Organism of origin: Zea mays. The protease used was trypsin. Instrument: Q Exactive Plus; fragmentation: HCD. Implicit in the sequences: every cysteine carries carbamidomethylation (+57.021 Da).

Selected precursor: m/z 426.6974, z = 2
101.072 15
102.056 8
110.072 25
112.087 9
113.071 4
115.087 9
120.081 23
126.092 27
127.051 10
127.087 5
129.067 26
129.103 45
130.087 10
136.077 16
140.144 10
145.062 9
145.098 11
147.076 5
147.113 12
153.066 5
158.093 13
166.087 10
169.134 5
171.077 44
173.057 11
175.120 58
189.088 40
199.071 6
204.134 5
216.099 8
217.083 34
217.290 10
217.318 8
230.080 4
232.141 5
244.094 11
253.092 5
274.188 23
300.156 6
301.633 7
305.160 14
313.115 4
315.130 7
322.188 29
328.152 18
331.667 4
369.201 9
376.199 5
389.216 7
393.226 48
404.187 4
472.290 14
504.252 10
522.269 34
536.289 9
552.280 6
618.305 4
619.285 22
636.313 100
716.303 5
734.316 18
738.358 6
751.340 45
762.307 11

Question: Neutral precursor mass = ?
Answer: 851.380 Da, obtained as 2 × (m/z − 1.00728).

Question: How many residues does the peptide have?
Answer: 7 residues long.

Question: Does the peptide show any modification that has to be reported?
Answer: Nope.

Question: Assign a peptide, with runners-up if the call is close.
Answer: TDNEAFR, 0.99

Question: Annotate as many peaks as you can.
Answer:
102.056: imm E
112.087: imm R-NH3
120.081: imm F
158.093: y1-NH3
175.120: y1
189.088: a2
199.071: b2-H2O
216.099: int NE-CO
217.083: b2
230.080: int DN
244.094: int NE
305.160: y2-NH3
313.115: b3-H2O
315.130: int NEA
322.188: y2
376.199: y3-NH3
393.226: y3
504.252: y4-H2O
522.269: y4
618.305: y5-H2O
619.285: y5-NH3
636.313: y5
734.316: y6-NH3
751.340: y6

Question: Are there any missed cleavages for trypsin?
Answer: It has none.